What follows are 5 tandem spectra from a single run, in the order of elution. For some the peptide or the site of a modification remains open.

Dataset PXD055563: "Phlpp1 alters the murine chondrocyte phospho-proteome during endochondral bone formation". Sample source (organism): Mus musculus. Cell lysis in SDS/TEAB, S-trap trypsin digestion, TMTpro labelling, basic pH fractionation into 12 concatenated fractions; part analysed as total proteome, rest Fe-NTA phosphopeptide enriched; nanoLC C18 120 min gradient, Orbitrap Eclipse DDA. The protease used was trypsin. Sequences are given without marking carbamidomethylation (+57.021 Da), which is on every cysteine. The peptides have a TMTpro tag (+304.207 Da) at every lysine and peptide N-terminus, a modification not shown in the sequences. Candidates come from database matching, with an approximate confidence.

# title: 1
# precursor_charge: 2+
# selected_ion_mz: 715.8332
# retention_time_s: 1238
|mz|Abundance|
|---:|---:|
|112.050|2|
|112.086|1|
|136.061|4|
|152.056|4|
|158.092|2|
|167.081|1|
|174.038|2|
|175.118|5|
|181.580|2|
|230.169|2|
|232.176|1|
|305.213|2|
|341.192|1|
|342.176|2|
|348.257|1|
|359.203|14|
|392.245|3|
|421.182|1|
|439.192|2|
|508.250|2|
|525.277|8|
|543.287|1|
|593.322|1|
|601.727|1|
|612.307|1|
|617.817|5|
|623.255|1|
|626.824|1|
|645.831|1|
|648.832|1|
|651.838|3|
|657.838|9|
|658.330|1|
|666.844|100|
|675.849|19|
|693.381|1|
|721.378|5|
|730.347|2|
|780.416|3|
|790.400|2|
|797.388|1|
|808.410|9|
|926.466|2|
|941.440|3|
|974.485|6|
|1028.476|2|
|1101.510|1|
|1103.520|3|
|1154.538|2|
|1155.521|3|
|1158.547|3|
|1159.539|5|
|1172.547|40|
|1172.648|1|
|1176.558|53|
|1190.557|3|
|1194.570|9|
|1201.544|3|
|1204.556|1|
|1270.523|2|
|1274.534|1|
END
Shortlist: {"SGSGQSPS(ph)PSR": "98%"}
Mods: phosphorylation on S8
Elemental formula: C48[13C]7H93N16[15N]2O24P
Share of listed intensity explained: 45%
Precursor neutral mass: 1429.652 Da
Fragment matches: 175.118 (y1); 359.203 (y3); 623.255 (y5); 392.245 (b1); 593.322 (b4); 721.378 (b5); 808.410 (b6); 158.092 (y1-NH3); 341.192 (y3-H2O); 342.176 (y3-NH3); 525.277 (y5-H3PO4); 612.307 (y6-H3PO4); 797.388 (y8-H3PO4); 941.440 (y10-H3PO4); 790.400 (b6-H2O); 974.485 (b8-H3PO4); 693.381 (a5); 780.416 (a6); 666.844 (prec-H3PO4++); 112.086 (immonium R-NH3); 305.213 (whole tag)

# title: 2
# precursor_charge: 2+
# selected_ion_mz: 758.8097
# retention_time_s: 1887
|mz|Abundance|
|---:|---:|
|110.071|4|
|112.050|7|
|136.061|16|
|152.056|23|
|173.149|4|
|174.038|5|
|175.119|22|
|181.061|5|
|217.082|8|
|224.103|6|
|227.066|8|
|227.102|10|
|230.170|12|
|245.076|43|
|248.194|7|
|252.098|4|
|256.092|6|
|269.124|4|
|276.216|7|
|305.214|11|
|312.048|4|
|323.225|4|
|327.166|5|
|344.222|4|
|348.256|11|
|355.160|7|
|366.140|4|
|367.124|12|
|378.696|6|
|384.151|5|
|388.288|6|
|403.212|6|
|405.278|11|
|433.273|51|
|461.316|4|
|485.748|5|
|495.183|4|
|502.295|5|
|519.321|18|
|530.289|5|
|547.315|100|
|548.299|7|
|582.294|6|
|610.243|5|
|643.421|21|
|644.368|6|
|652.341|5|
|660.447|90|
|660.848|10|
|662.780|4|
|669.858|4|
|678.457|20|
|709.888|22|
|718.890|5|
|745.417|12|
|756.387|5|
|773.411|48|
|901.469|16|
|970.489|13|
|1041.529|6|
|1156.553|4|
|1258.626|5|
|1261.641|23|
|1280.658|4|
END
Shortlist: {"QNPEQS(ph)ADED": "99%"}
Mods: phosphorylation on S6
Elemental formula: C51[13C]7H91N14[15N]2O29P
Share of listed intensity explained: 43%
Precursor neutral mass: 1515.605 Da
Fragment matches: 433.273 (b1); 547.315 (b2); 644.368 (b3); 773.411 (b4); 901.469 (b5); 245.076 (y2-H2O); 530.289 (b2-NH3); 756.387 (b4-NH3); 970.489 (b6-H3PO4); 1041.529 (b7-H3PO4); 1156.553 (b8-H3PO4); 405.278 (a1); 519.321 (a2); 745.417 (a4); 355.160 (PEQ internal); 305.214 (whole tag)

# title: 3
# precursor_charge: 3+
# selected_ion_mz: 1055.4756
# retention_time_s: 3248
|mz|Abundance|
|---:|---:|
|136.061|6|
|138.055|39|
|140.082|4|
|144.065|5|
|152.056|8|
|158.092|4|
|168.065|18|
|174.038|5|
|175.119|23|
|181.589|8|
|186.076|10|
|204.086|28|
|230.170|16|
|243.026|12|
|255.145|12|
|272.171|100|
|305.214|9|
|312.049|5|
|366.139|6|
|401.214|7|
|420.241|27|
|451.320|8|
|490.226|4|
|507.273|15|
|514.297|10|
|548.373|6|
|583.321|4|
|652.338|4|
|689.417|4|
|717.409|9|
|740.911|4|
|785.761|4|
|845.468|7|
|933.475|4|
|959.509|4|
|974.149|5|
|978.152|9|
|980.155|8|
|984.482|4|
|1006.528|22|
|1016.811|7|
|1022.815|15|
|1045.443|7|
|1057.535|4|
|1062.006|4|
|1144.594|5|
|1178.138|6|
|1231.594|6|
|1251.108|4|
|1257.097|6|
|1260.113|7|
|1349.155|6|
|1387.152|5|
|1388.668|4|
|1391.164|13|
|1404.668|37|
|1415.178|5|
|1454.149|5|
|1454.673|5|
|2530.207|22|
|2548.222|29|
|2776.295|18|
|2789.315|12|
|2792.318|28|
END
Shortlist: {"DSPLQGGGQQNSQAGQRNSTS(ph)S(ph)IEPR via the M+1 peak": "25%", "DSPLQGGGQQNSQAGQRNS(ph)TSS(ph)IEPR via the M+1 peak": "20%", "DSPLQGGGQQNS(ph)QAGQRNSTSS(ph)IEPR via the M+1 peak": "15%", "DSPLQGGGQQNSQAGQRNST(ph)SS(ph)IEPR via the M+1 peak": "10%"}
Precursor neutral mass: 3163.405 Da (M+1 peak)
Fragment matches (best match): 175.119 (y1); 272.171 (y2); 401.214 (y3); 514.297 (y4); 420.241 (b1); 507.273 (b2); 717.409 (b4); 845.468 (b5); 959.509 (b7); 1144.594 (b9); 158.092 (y1-NH3); 255.145 (y2-NH3); 583.321 (y5-H3PO4); 689.417 (a4); 305.214 (whole tag)

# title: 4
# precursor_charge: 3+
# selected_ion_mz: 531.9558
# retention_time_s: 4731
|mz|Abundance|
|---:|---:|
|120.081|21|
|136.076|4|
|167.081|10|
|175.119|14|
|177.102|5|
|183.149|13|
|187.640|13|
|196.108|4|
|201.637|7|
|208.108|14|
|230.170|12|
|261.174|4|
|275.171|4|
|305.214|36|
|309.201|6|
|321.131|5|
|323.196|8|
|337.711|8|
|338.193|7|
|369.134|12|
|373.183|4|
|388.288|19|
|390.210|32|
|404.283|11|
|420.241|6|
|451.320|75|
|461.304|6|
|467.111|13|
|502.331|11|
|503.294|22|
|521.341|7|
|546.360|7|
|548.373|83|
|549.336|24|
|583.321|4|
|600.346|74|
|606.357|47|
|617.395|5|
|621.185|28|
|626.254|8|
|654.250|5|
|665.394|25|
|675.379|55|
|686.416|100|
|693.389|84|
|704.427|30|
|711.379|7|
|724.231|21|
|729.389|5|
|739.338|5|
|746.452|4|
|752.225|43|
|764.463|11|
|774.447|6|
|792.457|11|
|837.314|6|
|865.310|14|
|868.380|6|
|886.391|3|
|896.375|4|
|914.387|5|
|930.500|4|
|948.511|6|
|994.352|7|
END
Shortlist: {"PFGSVSS(ph)PK": "95%"}
Mods: phosphorylation on S7
Elemental formula: C57[13C]14H115N12[15N]4O22P
Share of listed intensity explained: 46%
Precursor neutral mass: 1592.846 Da
Fragment matches: 451.320 (y1); 548.373 (y2); 549.336 (b2); 606.357 (b3); 693.389 (b4); 792.457 (b5); 617.395 (y3-H3PO4); 309.201 (y3-H3PO4++); 704.427 (y4-H3PO4); 675.379 (b4-H2O); 774.447 (b5-H2O); 948.511 (b7-H3PO4); 521.341 (a2); 665.394 (a4); 764.463 (a5); 120.081 (immonium F); 305.214 (whole tag)

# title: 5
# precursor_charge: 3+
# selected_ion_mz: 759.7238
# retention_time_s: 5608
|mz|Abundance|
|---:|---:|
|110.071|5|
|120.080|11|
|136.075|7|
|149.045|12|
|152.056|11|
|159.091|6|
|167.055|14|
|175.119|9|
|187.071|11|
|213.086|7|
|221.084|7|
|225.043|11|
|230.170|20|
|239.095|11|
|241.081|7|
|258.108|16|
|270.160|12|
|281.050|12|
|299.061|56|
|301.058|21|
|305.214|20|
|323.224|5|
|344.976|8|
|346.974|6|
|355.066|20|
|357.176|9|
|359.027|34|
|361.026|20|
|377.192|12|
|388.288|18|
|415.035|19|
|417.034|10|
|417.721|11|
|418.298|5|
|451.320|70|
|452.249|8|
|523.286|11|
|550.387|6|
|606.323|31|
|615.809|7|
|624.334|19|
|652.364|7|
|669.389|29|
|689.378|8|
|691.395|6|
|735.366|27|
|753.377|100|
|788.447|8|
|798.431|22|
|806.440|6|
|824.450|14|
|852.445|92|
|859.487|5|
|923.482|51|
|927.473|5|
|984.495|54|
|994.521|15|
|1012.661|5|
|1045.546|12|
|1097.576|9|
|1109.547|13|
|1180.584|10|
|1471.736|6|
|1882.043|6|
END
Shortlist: {"M(ox)ATEVAADALGEEW(diox)K": "90%"}
Mods: oxidation on M1 and dioxidation on W14
Elemental formula: C86[13C]14H159N19[15N]4O34S
Share of listed intensity explained: 61%
Precursor neutral mass: 2276.150 Da
Fragment matches: 451.320 (y1); 669.389 (y2); 798.431 (y3); 927.473 (y4); 984.495 (y5); 1097.576 (y6); 452.249 (b1); 523.286 (b2); 624.334 (b3); 753.377 (b4); 852.445 (b5); 923.482 (b6); 994.521 (b7); 1109.547 (b8); 1180.584 (b9); 652.364 (y2-NH3); 606.323 (b3-H2O); 689.378 (b4-CH4SO); 735.366 (b4-H2O); 788.447 (b5-CH4SO); 859.487 (b6-CH4SO); 1045.546 (b8-CH4SO); 824.450 (a5); 187.071 (AD internal); 258.108 (AAD internal); 357.176 (VAAD internal); 159.091 (immonium W); 305.214 (whole tag)